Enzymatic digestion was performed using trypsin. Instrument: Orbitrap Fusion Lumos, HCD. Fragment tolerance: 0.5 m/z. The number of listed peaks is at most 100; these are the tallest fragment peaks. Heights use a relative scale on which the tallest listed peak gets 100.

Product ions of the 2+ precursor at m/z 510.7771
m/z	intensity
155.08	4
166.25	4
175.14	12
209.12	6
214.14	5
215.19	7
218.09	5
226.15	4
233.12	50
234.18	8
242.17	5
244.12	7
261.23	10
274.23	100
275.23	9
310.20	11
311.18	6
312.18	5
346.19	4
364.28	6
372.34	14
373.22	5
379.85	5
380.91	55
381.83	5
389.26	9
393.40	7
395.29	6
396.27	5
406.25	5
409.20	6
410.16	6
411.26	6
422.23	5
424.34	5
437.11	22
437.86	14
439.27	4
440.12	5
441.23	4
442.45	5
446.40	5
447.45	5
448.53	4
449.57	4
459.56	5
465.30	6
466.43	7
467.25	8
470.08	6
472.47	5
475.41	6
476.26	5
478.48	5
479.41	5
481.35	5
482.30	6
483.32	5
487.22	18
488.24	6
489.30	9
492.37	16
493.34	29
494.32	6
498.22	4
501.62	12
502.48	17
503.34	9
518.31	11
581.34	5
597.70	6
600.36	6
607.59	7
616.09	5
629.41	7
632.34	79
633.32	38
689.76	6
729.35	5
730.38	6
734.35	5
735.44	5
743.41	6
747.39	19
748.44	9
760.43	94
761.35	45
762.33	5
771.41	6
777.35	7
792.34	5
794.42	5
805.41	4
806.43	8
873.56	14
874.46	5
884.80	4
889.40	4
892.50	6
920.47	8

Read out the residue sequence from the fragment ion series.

Precursor at m/z 510.7771 and 2+, hence neutral mass 1019.540 Da.

We read the y series from the C-terminus, starting from water plus a proton (19.018):
y1 175.14: +156.12 = R
y2 274.23: +99.09 = V
y4 518.31: +244.08 = tentatively D + E, or F + P, or L/I + M, or M(+15.99) + P, order unknown
y5 632.34: +114.03 = N
y6 760.43: +128.09 = K/Q
y7 873.56: +113.13 = L/I
From the final y ion to the whole peptide (MH+): 146.99 = F

b ladder from the N-terminus, baseline proton = 1.007:
b2 261.23: +260.22 = tentatively E + M, or F + L/I, or L/I + M(+15.99), or P + Y, order unknown
b 747.39: +486.16 = a gap of unknown composition
How far from the last b ion to MH+ minus water? 255.15 = tentatively R + V, order unknown

That gives FL(K/Q)N[gap 244.08]VR; these steps do not settle the rest. Each L may be isoleucine.

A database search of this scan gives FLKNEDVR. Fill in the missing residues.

ED accounts for the 244.08 gap (calc. 244.070).
The whole peptide comes to 1019.540 Da, against 1019.540 measured.

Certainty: 0.99
What each peak is:
* 175.14 = y1
* 274.23 = y2
* 518.31 = y4
* 632.34 = y5
* 760.43 = y6
* 380.91 = y6++
* 873.56 = y7
* 261.23 = b2
* 747.39 = b6
* 743.41 = y6-NH3
* 372.34 = b3-NH3
* 730.38 = b6-NH3
* 233.12 = a2
* 389.26 = y3 or b3
* 501.62 = p-H2O++
* 633.32 = y5 isotope
* 748.44 = b6 isotope
* 761.35 = y6 isotope
* 874.46 = y7 isotope